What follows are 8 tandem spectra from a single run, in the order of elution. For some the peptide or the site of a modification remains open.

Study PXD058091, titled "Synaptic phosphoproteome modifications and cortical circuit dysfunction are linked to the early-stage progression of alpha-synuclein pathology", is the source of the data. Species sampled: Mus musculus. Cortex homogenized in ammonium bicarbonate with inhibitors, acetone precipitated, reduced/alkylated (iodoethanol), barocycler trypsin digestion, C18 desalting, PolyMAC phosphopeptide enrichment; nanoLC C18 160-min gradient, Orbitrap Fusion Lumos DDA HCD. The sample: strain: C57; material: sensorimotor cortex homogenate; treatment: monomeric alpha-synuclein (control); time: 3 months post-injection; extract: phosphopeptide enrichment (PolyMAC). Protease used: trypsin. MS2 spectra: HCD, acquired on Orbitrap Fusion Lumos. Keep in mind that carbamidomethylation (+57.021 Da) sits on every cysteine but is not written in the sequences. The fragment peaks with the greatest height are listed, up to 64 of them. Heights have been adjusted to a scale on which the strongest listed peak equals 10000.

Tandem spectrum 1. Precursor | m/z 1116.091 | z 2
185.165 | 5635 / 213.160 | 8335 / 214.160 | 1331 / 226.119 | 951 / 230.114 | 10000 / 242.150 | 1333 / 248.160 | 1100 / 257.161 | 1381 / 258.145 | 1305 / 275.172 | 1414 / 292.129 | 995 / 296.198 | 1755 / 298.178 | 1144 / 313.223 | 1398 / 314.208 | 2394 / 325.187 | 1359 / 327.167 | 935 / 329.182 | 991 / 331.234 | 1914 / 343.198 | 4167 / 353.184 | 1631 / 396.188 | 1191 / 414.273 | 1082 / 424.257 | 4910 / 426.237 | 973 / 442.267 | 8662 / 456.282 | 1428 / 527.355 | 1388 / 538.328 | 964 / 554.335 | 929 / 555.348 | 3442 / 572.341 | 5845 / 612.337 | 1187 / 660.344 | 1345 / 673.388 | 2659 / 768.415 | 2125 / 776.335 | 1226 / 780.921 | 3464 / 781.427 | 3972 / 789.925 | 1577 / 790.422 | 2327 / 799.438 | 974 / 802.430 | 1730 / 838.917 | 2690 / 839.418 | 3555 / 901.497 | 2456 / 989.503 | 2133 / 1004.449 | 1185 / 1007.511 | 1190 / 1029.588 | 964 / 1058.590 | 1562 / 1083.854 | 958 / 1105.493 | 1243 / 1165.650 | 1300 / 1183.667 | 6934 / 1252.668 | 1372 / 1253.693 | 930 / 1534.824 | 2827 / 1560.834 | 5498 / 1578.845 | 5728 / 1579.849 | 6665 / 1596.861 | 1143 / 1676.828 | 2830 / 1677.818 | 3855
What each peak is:
230.114 → int(TQ)
442.267 → b4
213.160 → b2
1183.667 → y11
1579.849 → y16-H3PO4 13C
572.341 → y5
1578.845 → y16-H3PO4
185.165 → a2
424.257 → b4-H2O
343.198 → int(ITQ)
781.427 → b16-H3PO4++
1677.818 → y16 13C
839.418 → y16++ 13C
555.348 → b5
1676.828 → y16
838.917 → y16++
673.388 → y6
901.497 → y8
314.208 → b3
790.422 → y16-H3PO4++ 13C
296.198 → b3-H2O
802.430 → y7
789.925 → y16-H3PO4++
456.282 → int(ITQI)
275.172 → y2
527.355 → a5
257.161 → y2-H2O
325.187 → int(ITQ-H2O)
242.150 → int(QI)
258.145 → y2-NH3
1165.650 → y11-H2O
612.337 → int(PGKVET)
298.178 → int(PSL)
414.273 → a4
329.182 → int(SLQ)
426.237 → int(PSLQ)
538.328 → b5-NH3
1029.588 → y9
226.119 → int(PGA)
327.167 → int(PGAT)
554.335 → y5-H2O
Top candidate: VITQIPGATS(+79.97)PGKVETPSLQK
P(correct): 90%
Alternatives: VITQIPGAT(+79.97)SPGKVETPSLQK (confidence 10%)
Elemental formula: C95H164N25O34P
Theoretical neutral mass: 2230.1610 Da
Bonds covered: 11 of 20
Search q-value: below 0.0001
Protein match: G protein-regulated inducer of neurite outgrowth 1 (Gprin1, Q3UNH4)
Protein's organism: Mus musculus
Stretches of unproven order: V1-I2, P6-S10, P11-G12, P17-L19, Q20-K21

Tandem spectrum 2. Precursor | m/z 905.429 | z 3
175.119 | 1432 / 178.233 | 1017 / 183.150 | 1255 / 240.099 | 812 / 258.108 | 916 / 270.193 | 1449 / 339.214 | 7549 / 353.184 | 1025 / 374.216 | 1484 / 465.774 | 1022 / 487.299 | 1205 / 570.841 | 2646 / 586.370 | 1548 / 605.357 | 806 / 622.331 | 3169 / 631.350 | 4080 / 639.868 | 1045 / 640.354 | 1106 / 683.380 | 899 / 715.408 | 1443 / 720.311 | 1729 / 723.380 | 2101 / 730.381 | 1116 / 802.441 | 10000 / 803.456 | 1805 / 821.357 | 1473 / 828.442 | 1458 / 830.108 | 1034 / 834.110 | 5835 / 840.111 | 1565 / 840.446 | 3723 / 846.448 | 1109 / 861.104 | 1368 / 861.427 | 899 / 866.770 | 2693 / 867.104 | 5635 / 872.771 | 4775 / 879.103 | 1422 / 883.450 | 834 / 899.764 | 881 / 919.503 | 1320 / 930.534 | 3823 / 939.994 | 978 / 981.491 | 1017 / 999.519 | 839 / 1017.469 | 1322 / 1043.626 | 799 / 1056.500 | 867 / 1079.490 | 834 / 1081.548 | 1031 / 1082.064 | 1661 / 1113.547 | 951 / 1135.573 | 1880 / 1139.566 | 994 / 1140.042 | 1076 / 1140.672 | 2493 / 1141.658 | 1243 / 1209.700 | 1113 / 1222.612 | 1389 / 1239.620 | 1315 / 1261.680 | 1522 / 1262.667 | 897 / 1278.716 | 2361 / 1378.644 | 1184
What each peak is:
802.441 → y7
339.214 → b3-H3PO4
872.771 → p-H3PO4+++
930.534 → y8
622.331 → b6-H3PO4
570.841 → y10++
1140.672 → y10
723.380 → b7-H3PO4
1135.573 → b11-H3PO4
720.311 → b6
586.370 → y5
374.216 → y3
821.357 → b7
270.193 → b2
715.408 → y6
175.119 → y1
1222.612 → b12-H3PO4
1017.469 → b9
919.503 → b9-H3PO4
487.299 → y4
1209.700 → y11-H3PO4
465.774 → y8++
1139.566 → y21++
899.764 → p-NH3+++
605.357 → y11-H3PO4++
1043.626 → y9
Top candidate: RIS(+79.97)PADTPVSESSS(+79.97)PLKSEVLAQR
P(correct): 95%
Elemental formula: C108H186N32O45P2
Theoretical neutral mass: 2713.2725 Da
Bonds covered: 14 of 23
Protein match: T-box brain protein 1 (Tbr1, Q64336)
Protein's organism: Mus musculus
Stretches of unproven order: R1-I2, P4-D6, P8-V9, S10-S14, A22-Q23

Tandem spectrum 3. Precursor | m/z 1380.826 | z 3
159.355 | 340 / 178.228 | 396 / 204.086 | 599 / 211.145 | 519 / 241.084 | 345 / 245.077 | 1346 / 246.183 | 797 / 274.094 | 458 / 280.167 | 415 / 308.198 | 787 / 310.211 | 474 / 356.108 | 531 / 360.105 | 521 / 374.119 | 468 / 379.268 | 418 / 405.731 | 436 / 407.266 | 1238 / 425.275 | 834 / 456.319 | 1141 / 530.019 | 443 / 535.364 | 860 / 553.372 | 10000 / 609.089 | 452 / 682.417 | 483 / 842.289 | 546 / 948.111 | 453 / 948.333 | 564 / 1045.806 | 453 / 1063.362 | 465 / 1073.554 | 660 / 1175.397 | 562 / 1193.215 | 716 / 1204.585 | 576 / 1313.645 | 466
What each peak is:
553.372 → y5
245.077 → int(ED)
407.266 → int(PPIV)
456.319 → y4
246.183 → y2
308.198 → int(PPI)
1073.554 → y9
948.333 → b8
1175.397 → b10-NH3
356.108 → int(EDE-H2O)
360.105 → int(DED)
211.145 → int(PI)
682.417 → y6
310.211 → int(PIV)
374.119 → int(EDE)
1313.645 → y11-H2O
1063.362 → b9
Top candidate: KEDSDEDEDEEDEDDS(+79.97)DEDEDDEEEDEFEPPIVK
P(correct): 50%
Alternatives: KEDS(+79.97)DEDEDEEDEDDSDEDEDDEEEDEFEPPIVK (confidence 10%)

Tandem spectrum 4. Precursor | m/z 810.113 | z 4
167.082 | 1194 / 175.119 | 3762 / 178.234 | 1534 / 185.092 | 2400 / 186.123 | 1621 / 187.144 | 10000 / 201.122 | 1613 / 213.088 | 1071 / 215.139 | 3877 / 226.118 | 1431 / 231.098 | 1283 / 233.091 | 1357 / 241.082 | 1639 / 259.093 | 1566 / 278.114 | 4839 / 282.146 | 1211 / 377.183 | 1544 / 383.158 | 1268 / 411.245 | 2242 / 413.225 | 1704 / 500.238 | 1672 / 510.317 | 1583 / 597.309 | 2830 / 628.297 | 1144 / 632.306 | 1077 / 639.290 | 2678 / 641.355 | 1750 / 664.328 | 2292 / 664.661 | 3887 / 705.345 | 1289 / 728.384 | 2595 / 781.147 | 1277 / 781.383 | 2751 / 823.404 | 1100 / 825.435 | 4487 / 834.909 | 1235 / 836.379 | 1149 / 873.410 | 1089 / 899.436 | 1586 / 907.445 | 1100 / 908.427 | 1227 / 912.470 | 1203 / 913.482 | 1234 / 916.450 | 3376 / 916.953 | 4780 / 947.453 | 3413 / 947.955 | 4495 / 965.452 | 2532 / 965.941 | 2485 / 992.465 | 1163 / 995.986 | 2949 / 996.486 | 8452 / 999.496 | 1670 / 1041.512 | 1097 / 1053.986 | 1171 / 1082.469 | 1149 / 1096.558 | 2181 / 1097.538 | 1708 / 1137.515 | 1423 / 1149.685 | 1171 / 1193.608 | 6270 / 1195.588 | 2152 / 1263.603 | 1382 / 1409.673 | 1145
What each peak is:
187.144 → a2
1193.608 → y11
916.953 → y17-H3PO4++ 13C
825.435 → y7
215.139 → b2
175.119 → y1
916.450 → y17-H3PO4++
597.309 → y11++
728.384 → y6
965.452 → y17++
411.245 → y3
1096.558 → y10
641.355 → y5
413.225 → y7++
999.496 → y9
510.317 → y4
377.183 → int(YNV)
705.345 → y13-H3PO4++
282.146 → int(PPS)
912.470 → y8
Top candidate: TLYNVEEEDNTPSTHFS(+79.97)PPSSPSMVVHR
P(correct): 80%
Alternatives: TLYNVEEEDNTPS(+79.97)THFSPPSSPSMVVHR (confidence 10%); TLYNVEEEDNTPST(+79.97)HFSPPSSPSMVVHR (confidence 5%)
Protein match: Metabotropic glutamate receptor 1 (Grm1, P97772)
Protein's organism: Mus musculus

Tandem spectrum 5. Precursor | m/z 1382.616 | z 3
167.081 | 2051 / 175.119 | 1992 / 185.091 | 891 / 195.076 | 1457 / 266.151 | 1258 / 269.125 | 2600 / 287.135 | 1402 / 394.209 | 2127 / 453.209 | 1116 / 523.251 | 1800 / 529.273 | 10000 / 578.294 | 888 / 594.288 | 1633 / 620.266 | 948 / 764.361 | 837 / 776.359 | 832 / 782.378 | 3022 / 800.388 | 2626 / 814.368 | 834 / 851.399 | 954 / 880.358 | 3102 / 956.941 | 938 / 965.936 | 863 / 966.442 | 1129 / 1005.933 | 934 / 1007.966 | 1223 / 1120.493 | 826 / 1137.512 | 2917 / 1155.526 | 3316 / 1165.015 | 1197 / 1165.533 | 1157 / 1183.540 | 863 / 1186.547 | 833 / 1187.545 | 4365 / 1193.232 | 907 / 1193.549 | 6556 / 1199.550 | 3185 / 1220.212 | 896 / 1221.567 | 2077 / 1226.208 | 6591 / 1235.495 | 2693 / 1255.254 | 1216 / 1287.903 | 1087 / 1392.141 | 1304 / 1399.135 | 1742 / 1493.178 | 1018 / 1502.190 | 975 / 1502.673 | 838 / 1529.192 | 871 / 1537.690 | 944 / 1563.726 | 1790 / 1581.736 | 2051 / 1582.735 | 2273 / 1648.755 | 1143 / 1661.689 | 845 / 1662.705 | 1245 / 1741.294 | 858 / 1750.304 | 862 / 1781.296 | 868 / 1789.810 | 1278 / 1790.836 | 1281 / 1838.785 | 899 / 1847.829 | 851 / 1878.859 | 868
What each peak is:
529.273 → y4
880.358 → y7
782.378 → y7-H3PO4
1137.512 → y10-H3PO4
1235.495 → y10
269.125 → b3-H2O
394.209 → int(PPAQ)
175.119 → y1
523.251 → int(PPAQE)
1563.726 → y14-H3PO4
594.288 → int(PPAQEA)
287.135 → b3
1789.810 → y32++
266.151 → int(PPA)
1662.705 → y14 13C
453.209 → b5-H2O
956.941 → y17-H3PO4++
1005.933 → y17++
578.294 → int(PSPPAQ)
1781.296 → y32-NH3++
1661.689 → y14
Top candidate: ASQPSPPAQEAGYSTLAQSYTPDHPSELPEEPSS(+79.97)PQER
P(correct): 45%
Alternatives: ASQPSPPAQEAGYSTLAQSYTPDHPSELPEEPS(+79.97)SPQER (confidence 15%)

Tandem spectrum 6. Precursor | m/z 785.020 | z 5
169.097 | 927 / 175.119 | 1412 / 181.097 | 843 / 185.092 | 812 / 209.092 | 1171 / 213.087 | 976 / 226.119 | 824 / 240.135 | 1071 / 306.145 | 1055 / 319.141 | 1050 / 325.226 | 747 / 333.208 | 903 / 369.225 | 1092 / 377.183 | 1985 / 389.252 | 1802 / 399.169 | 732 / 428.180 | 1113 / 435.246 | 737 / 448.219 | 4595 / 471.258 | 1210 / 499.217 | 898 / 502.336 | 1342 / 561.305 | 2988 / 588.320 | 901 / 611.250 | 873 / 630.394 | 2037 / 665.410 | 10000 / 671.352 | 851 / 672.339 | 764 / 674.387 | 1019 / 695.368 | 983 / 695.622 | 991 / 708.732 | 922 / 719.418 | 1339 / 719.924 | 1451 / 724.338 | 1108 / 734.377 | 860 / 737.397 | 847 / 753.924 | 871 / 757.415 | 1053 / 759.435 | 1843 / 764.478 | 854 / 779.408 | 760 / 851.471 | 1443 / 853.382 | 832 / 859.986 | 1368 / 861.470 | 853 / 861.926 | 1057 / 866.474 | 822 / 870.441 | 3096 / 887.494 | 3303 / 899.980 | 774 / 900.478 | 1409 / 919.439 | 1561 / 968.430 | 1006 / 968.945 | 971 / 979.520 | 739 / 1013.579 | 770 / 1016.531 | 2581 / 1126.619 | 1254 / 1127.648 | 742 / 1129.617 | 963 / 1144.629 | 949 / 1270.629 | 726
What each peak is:
665.410 → y6
448.219 → b5
561.305 → b6
377.183 → b4
719.924 → y14++ 13C
851.471 → y17-NH3++
175.119 → y1
859.986 → y17++
719.418 → y14++
1126.619 → b12-H2O
209.092 → b2
369.225 → y3
240.135 → int(PAA)
306.145 → b3
674.387 → b7
1144.629 → b12
169.097 → int(PA)
333.208 → y6++
753.924 → y15-H2O++
764.478 → y7
737.397 → y21+++
181.097 → a2
185.092 → int(SP)
1013.579 → y20-NH3++
325.226 → int(PVK)
Top candidate: (-17.03)-QPPAALIKPASSPPSQSAS(+79.97)PVKPPSPGTPALHVPAKPPR
P(correct): 40%
Alternatives: (-17.03)-QPPAALIKPASS(+79.97)PPSQSASPVKPPSPGTPALHVPAKPPR (confidence 15%); (-17.03)-QPPAALIKPASSPPSQS(+79.97)ASPVKPPSPGTPALHVPAKPPR (confidence 10%); (-17.03)-QPPAALIKPASSPPS(+79.97)QSASPVKPPSPGTPALHVPAKPPR (confidence 10%)

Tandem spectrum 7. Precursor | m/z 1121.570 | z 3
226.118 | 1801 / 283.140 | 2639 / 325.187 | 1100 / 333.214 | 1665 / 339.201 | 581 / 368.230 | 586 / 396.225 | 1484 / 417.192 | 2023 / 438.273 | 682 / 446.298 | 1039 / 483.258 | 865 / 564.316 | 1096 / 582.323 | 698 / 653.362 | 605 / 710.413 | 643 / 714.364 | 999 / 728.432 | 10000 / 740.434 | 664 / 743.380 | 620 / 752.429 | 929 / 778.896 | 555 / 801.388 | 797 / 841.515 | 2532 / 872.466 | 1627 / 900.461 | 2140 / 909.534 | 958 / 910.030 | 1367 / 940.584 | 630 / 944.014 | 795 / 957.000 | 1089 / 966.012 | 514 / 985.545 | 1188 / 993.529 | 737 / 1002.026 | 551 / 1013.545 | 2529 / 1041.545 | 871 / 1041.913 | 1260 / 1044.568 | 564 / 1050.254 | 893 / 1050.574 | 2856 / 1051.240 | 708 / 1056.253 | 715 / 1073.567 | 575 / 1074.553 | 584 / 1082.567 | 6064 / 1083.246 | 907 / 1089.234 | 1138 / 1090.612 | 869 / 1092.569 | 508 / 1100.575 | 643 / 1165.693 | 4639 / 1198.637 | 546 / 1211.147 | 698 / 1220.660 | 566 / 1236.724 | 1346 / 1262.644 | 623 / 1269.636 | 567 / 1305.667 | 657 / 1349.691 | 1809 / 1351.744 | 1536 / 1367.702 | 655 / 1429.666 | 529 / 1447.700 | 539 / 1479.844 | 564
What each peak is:
728.432 → y7
1082.567 → b10-H3PO4
1165.693 → y11
283.140 → int(PGQ)
841.515 → y8
1013.545 → b9
900.461 → b8
417.192 → b3
226.118 → int(PQ)
333.214 → y3
872.466 → a8
396.225 → int(APQV)
910.030 → y18++ 13C
1236.724 → y12
985.545 → a9
325.187 → int(PQV)
446.298 → y4
714.364 → b6
909.534 → y18++
483.258 → int(PGQLS)
801.388 → b7
582.323 → int(PGALKD)
438.273 → int(PQVL)
740.434 → y14++
940.584 → y9
339.201 → int(PGAL)
1479.844 → y14
Top candidate: MERPSISVIS(+79.97)PTS(+79.97)PGALKDAPQVLPGQLSVK
P(correct): 55%
Alternatives: MERPSISVISPT(+79.97)S(+79.97)PGALKDAPQVLPGQLSVK (confidence 35%); MERPSISVIS(+79.97)PT(+79.97)SPGALKDAPQVLPGQLSVK (confidence 5%)
Protein match: Regulating synaptic membrane exocytosis protein 1 (Rims1, Q99NE5)
Protein's organism: Mus musculus

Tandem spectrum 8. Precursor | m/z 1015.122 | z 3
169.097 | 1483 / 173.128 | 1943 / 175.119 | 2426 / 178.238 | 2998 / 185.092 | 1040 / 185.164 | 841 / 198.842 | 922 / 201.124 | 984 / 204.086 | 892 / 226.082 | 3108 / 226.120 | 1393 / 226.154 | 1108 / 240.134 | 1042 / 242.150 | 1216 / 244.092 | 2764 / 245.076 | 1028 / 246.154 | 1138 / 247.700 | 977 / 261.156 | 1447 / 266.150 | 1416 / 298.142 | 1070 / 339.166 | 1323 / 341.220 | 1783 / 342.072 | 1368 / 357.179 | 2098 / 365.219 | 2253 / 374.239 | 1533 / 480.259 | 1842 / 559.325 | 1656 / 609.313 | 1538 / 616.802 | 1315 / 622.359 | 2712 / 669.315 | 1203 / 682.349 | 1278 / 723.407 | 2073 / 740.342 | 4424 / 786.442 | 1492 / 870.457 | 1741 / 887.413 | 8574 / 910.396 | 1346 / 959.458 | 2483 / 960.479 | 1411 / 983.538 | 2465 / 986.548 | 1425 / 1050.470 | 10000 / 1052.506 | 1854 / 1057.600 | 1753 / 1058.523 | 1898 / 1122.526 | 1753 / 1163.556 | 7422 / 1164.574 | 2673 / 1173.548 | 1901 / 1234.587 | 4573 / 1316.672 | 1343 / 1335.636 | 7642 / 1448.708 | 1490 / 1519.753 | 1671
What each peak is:
1050.470 → y8
887.413 → y7
1335.636 → y11
1163.556 → y9
1234.587 → y10
740.342 → y6
244.092 → b3-H3PO4
175.119 → y1
357.179 → b4-H3PO4
173.128 → int(IS-CO)
480.259 → y4
1519.753 → y13
1448.708 → y12
342.072 → b3
246.154 → y2
201.124 → int(IS)
Top candidate: SSS(+79.97)ISSIDKDS(+79.97)KEAITALYFMESFAR
P(correct): 10%
Alternatives: SSS(+79.97)ISS(+79.97)IDKDSKEAITALYFMESFAR (confidence 10%); SSSISS(+79.97)IDKDS(+79.97)KEAITALYFMESFAR (confidence 10%); S(+79.97)SSISSIDKDS(+79.97)KEAITALYFMESFAR (confidence 10%)